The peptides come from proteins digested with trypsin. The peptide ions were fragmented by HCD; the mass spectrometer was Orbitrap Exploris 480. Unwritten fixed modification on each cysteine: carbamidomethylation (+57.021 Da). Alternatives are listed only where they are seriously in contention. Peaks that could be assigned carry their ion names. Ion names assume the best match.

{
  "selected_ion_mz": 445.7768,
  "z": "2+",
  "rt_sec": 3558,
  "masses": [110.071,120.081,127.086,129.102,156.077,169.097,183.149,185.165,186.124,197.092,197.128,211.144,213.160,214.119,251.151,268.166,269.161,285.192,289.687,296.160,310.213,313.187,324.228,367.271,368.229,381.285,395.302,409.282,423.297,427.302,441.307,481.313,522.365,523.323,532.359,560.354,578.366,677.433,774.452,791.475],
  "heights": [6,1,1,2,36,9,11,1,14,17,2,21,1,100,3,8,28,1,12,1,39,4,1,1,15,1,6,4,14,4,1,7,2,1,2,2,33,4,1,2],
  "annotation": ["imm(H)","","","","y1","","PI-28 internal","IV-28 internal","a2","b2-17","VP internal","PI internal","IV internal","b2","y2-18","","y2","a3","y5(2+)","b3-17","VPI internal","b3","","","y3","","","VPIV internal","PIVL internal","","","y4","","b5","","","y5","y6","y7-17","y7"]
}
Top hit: VNVPIVLH
Reliability: 0.99
Mods: none
Chemical formula: C42H71N11O10
Matched intensity: 90%
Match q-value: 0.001
Residues the ladder does not order: none